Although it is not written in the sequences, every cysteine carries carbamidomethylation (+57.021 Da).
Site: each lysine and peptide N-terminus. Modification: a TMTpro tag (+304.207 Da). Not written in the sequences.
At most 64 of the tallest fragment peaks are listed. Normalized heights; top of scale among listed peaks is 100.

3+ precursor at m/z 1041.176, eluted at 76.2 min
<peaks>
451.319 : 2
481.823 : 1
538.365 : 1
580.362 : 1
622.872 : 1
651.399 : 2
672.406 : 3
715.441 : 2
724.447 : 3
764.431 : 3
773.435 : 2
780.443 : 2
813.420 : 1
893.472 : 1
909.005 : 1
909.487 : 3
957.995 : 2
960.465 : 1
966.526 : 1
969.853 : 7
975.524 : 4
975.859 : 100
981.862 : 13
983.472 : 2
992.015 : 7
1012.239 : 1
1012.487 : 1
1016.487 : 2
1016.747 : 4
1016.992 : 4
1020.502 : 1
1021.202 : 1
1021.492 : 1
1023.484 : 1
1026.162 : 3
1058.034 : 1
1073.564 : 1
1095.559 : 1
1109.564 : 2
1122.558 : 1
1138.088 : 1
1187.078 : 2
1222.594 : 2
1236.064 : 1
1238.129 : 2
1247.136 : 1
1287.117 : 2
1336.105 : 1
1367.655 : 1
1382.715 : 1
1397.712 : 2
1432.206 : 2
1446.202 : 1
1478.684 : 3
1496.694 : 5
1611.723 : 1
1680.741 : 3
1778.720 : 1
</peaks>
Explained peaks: 451.319 y1 +K | 580.362 y2 +E | 651.399 y3 +A | 780.443 y4 +E | 909.487 y5 +E | 1109.564 y7 +AE | 1367.655 y9 +EE | 1496.694 y10 +E | 1611.723 y11 +D | 1778.720 y12 +S(+79.97) | 622.872 b5^2 | 672.406 b6^2 +V | 813.420 b8^2 +S(+79.97)D | 1236.064 b15^2 | 1336.105 b17^2 +AE | 1021.492 y6-17 | 1478.684 y10-18 | 1680.741 y12-98 | 481.823 b3-98^2 | 538.365 b4-98^2 | 764.431 b8-98^2 | 893.472 b10-98^2 | 957.995 b11-98^2 | 1058.034 b13-98^2 | 1122.558 b14-98^2 | 1187.078 b15-98^2 | 1222.594 b16-98^2 | 1287.117 b17-98^2
Best hit: KRS(+79.97)LAVS(+79.97)DEEEAEEEAEK
Posterior probability: 99%
Explained intensity: 23%; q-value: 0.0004; Protein: ATPase MORC2A (Morc2a, Q69ZX6); Precursor neutral mass: 3120.506 Da

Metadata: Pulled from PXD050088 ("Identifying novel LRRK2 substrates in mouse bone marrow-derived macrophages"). The sample was obtained from Mus musculus. The sample: material: bone marrow-derived macrophages. Peptides were generated by digestion with trypsin. Fragmentation by CID; spectra measured on Orbitrap Eclipse.